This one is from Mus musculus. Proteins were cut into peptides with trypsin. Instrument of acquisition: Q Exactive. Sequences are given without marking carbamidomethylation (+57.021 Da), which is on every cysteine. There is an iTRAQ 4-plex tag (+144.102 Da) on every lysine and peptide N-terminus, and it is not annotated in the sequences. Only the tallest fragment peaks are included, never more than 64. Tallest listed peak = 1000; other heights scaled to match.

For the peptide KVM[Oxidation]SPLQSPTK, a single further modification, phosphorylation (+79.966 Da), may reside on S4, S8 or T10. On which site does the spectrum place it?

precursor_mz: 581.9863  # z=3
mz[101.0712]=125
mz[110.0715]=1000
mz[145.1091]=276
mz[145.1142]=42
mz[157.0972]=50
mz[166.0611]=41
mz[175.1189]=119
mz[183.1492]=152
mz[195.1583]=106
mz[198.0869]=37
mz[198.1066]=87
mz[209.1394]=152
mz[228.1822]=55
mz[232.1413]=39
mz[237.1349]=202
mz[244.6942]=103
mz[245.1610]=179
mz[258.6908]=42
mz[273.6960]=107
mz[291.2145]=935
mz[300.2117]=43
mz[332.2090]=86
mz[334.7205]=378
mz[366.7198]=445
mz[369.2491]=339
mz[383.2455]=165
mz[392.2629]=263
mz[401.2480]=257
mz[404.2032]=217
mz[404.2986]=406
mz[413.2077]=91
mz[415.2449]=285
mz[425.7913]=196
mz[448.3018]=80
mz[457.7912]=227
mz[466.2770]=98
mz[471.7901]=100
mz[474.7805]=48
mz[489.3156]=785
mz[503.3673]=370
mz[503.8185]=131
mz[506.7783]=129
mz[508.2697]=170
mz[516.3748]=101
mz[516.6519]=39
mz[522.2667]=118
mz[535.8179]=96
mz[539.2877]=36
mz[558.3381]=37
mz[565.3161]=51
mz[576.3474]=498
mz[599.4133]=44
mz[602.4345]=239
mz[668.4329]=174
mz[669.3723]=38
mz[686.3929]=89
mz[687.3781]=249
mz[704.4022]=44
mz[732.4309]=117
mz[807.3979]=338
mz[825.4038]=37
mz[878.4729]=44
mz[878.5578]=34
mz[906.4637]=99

The site turns out to be S4: KVM[Oxidation]S[Phospho]PLQSPTK. For y4 at 576.3474 and y5 at 704.4022, S4 gives a match and placement on S8 gives none. Supporting ion data: y2 at 392.2629, y3 at 489.3156 and y4 at 576.3474. Fit: S4, not T10.

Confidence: 0.99
Annotation: 291.2145: y1, 489.3156: y3, 576.3474: y4, 366.7198: b4-H3PO4²⁺, 415.2449: b5-H3PO4²⁺, 145.1091: cleaved tag, 392.2629: y2, 687.3781: y5-NH3, 245.1610: y3²⁺, 101.0712: imm Q, 732.4309: b4-H3PO4, 516.3748: b2, 471.7901: b6-H3PO4²⁺, 535.8179: b7-H3PO4²⁺, 686.3929: y5-H2O, 332.2090: b3²⁺, 599.4133: b3-CH4SO, 704.4022: y5, 258.6908: b2²⁺, 558.3381: y4-H2O